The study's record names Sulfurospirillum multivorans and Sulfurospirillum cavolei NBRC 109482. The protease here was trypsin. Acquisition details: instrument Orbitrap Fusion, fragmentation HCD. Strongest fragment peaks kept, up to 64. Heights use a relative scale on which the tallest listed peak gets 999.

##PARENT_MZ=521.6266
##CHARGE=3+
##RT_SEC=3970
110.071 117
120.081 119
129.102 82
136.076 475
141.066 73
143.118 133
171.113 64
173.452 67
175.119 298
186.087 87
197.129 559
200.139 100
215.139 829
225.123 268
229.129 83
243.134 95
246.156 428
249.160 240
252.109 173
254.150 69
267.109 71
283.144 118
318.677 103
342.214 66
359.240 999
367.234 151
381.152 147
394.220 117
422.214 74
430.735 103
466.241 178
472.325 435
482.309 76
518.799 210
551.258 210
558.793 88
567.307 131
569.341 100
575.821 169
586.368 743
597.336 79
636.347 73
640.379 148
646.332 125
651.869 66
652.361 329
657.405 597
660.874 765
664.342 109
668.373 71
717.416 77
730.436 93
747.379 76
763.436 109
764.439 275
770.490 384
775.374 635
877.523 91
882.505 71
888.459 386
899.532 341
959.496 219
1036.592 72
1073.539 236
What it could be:
1) ELGLNHEIANILAR, firm, 99%
Chemical formula: C68H115N21O21; Calculated monoisotopic mass: 1561.8576 Da; Error: +0.2 ppm; Intensity explained: 74%; Backbone bonds with an ion: 12 of 13; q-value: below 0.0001; Taxon: Sulfurospirillum multivorans; Neutral mass: 1561.858 Da; Order not fixed by the main ion series: G3-L4
Assigned peaks: y1 +R at 175.119; y2 +A at 246.156; y3 +L at 359.240; y4 +I at 472.325; y5 +N at 586.368; y6 +A at 657.405; y7 +I at 770.490; y8 +E at 899.532; y9 +H at 1036.592; y9^2 at 518.799; y10^2 +N at 575.821; y12^2 +GL at 660.874; y13^2 +L at 717.416; b2 +EL at 243.134; b6 at 664.342; y2-NH3 at 229.129; y3-NH3 at 342.214; y5-NH3 at 569.341; y6-NH3 at 640.379; y8-NH3 at 882.505; y10-NH3^2 at 567.307; y12-H2O^2 at 651.869; y12-NH3^2 at 652.361; b2-H2O at 225.123; b6-H2O at 646.332; b7-H2O at 775.374; b8-H2O at 888.459; b9-H2O at 959.496; b10-H2O at 1073.539; a2 at 215.139; a6 at 636.347; internal LG-CO at 143.118; internal LG at 171.113; internal AN at 186.087; internal NH at 252.109; internal HE at 267.109; internal NHE at 381.152; internal GLNH at 422.214; immonium H at 110.071